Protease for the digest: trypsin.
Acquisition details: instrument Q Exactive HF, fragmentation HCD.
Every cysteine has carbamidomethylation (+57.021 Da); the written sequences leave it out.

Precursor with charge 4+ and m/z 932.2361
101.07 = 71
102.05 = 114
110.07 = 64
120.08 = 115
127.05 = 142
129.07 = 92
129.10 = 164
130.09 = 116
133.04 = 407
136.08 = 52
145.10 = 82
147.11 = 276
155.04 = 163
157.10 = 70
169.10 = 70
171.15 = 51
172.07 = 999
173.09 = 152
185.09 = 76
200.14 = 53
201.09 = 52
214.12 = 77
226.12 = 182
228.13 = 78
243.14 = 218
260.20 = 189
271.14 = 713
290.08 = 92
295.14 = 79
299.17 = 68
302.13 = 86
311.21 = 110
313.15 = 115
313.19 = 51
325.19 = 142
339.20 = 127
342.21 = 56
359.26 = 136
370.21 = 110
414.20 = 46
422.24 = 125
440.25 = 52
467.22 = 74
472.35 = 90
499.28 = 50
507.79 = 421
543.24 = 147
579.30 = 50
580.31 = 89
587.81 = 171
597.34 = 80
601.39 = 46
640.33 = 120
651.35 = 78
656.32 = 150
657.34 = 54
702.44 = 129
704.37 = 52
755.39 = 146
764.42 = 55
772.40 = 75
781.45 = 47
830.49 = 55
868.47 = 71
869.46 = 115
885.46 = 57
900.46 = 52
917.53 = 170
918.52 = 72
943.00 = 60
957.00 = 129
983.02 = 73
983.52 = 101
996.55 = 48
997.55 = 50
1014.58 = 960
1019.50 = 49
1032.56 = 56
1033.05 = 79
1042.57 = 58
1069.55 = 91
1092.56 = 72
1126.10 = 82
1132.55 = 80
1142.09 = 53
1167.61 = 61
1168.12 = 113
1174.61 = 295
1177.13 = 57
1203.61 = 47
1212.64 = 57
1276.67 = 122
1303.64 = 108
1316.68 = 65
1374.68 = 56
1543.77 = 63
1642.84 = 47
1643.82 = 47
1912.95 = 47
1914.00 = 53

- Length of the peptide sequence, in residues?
  Length: 35 residues.

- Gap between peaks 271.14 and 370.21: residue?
  The residue matching the gap of 99.07 is valine (V), residue mass 99.07.

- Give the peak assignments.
  101.07 → immonium Q
102.05 → immonium E
110.07 → immonium H
120.08 → immonium F
129.07 → int AG
129.10 → y1-H2O
130.09 → y1-NH3
133.04 → immonium C(cam)
145.10 → int TA-CO
147.11 → y1
155.04 → b2-NH3
157.10 → int PS-CO
169.10 → int PA
172.07 → b2
173.09 → int TA
185.09 → int PS
200.14 → int NL-CO
201.09 → int AE
214.12 → int NV
226.12 → int PAG
228.13 → int NL
243.14 → a3
260.20 → y2
271.14 → b3
290.08 → int EC
295.14 → int PSQ-H2O
299.17 → int NLA
302.13 → int TAE
313.15 → int PSQ
313.19 → int NVV
339.20 → int QLP
342.21 → a4
359.26 → y3
370.21 → b4
414.20 → int PSQT
440.25 → int PAGIT
467.22 → b5-NH3
472.35 → y4
499.28 → y9-NH3++
507.79 → y9++
543.24 → int PSQTE
580.31 → b6-NH3
587.81 → y10++
597.34 → b6
601.39 → y5
651.35 → b7-NH3
656.32 → int PSQTEI
702.44 → y6
704.37 → int PIDHQL
781.45 → b8
830.49 → y7
885.46 → y24+++
900.46 → b17++
917.53 → y8
957.00 → b18++
997.55 → y9-NH3
1014.58 → y9
1069.55 → b21++
1126.10 → b22++
1167.61 → b23-H2O++
1168.12 → b23-NH3++
1174.61 → y10
1276.67 → b25++
1374.68 → y12

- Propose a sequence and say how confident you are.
  GNVVNLALGFSHPIDHQLPAGITAECPSQTEIVLK
Posterior probability: 99%
Next best: none found

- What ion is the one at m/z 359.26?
  You are looking at y3 at m/z 359.26, which corresponds to the last 3 residues (VLK), charge 1+.

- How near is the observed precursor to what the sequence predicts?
  The error is -2.5 ppm relative to the theoretical m/z of 932.2384.

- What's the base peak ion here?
  The peak at m/z 172.07 comes from b2, that is, the first 2 residues (GN), charge 1+.

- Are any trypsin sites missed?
  Count: 0.